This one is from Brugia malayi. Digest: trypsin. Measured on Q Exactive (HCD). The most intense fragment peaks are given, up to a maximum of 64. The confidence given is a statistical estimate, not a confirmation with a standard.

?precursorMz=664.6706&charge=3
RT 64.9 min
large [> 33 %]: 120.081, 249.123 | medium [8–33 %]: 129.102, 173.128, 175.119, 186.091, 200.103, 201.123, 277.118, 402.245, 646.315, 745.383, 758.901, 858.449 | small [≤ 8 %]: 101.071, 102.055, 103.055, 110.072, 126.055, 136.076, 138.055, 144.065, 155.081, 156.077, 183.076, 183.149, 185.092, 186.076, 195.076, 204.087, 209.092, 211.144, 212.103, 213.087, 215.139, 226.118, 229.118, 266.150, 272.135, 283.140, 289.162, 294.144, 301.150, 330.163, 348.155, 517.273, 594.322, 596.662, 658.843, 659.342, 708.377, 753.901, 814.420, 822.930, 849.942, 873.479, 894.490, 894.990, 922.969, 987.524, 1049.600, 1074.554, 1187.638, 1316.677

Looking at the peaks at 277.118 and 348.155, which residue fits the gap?
The step is 71.037; alanine (A) has residue mass 71.037 and matches it.

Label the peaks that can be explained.
175.119: y1
289.162: y2
402.245: y3
517.273: y4
646.315: y5
745.383: y6
873.479: y7
987.524: y8
1074.554: y9
1187.638: y10
594.322: y10++
1316.677: y11
658.843: y11++
708.377: y12++
758.901: y13++
822.930: y14++
858.449: y15++
922.969: y16++
277.118: b2
348.155: b3
272.135: y2-NH3
814.420: y14-NH3++
849.942: y15-NH3++
249.123: a2
173.128: TV-CO internal
200.103: AQ internal
201.123: TV internal
229.118: VE internal
283.140: AQT-H2O internal
301.150: AQT internal
330.163: TVE internal
101.071: imm Q
102.055: imm E
120.081: imm F
659.342: y11++ iso1

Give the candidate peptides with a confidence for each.
FEAQTVELSNKVEDLNR (confident, 99%)

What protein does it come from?
Paramyosin (Q01202), residues 184 to 200 (not unique: other genes encoding it, 1).

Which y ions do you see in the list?
y1, y2, y3, y4, y5, y6, y7, y8, y9, y10, y11, y12, y13, y14, y15 and y16.